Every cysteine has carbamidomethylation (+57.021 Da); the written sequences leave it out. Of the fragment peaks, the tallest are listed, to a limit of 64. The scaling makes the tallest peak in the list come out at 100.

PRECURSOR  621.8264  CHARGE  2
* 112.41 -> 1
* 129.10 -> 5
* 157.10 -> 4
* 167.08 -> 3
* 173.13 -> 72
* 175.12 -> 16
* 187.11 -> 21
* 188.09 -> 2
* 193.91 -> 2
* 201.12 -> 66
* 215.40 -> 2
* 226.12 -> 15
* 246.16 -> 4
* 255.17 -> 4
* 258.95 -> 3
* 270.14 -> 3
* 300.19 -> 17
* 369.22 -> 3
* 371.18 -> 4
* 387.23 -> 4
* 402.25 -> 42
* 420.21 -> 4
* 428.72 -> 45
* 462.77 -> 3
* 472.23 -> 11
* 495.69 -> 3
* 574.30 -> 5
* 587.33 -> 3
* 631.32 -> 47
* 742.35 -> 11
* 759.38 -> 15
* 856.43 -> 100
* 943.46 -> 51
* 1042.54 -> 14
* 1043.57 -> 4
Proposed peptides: {"SLVSPQGGDGVAR": 0.99}
Modifications: none
Formula: C51H87N17O19
Monoisotopic mass: 1241.6364 Da
Precursor error: +1.5 ppm
Bonds covered: 9 of 12
Organism: Homo sapiens
Observed mass: 1241.638 Da
Residues the ladder does not order: S1-L2, G8-D9, G10-V11
Marked peaks:
  129.10 int GV-CO
  157.10 int GV
  173.13 a_2
  175.12 y_1
  187.11 int VS
  201.12 b_2
  226.12 int PQ
  246.16 y_2
  300.19 b_3
  369.22 b_4-H2O
  371.18 y_8-H2O^2+
  387.23 b_4
  402.25 y_4
  420.21 y_9-NH3^2+
  428.72 y_9^2+
  472.23 y_10^2+
  574.30 y_6
  631.32 y_7
  742.35 y_8-NH3
  759.38 y_8
  856.43 y_9
  943.46 y_10
  1042.54 y_11

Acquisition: Source species: Homo sapiens. Spectra were acquired by HCD fragmentation.